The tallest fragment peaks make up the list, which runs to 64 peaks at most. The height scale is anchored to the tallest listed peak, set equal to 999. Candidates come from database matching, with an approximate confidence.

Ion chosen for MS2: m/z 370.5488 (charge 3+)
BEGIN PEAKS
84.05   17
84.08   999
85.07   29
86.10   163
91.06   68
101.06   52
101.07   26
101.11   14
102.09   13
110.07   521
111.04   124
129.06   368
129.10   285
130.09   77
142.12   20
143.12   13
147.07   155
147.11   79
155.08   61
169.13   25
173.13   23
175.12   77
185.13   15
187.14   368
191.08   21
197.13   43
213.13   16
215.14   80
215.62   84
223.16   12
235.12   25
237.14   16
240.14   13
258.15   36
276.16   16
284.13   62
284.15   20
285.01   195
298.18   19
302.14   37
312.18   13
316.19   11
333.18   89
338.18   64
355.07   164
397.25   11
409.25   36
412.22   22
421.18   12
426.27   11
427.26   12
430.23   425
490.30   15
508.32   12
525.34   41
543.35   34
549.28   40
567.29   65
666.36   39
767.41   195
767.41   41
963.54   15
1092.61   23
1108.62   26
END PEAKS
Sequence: KTITVHPGEK (99%)
Modified residues: none
Formula: C49H84N14O15
Precursor mass error: +0.5 ppm
Matched intensity: 61%
Protein match: Lipoprotein (SRIMR7_16040, A0ABY3Z2C1)
Position in protein: 83-92
Fragment annotation: 84.05 imm. E-H2O; 84.08 imm. K-NH3; 86.10 imm. L/I; 101.11 a1; 110.07 imm. H; 129.10 y1-H2O; 130.09 y1-NH3; 147.11 y1; 213.13 b2-NH3; 215.62 y4^2; 258.15 y2-H2O; 276.16 y2; 284.13 int. PGE; 284.15 y5^2; 298.18 int. TIT-H2O; 316.19 int. TIT; 333.18 y3; 338.18 int. TVH; 412.22 y4-H2O; 421.18 int. HPGE; 426.27 b4-H2O; 427.26 b4-NH3; 430.23 y4; 525.34 b5-H2O; 543.35 b5; 549.28 y5-H2O; 567.29 y5; 666.36 y6; 767.41 y7; 963.54 b9

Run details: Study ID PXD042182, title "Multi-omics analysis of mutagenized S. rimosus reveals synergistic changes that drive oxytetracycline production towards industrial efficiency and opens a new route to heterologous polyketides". The sample under study is from Streptomyces rimosus subsp. rimosus. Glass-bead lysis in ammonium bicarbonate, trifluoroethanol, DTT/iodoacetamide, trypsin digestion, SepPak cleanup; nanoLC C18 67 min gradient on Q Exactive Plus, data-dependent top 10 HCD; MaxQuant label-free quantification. Sample details: material: cells. The enzyme used for digestion was trypsin. Fragment m/z values are singly charged equivalents where a charge could be assigned, and as recorded otherwise.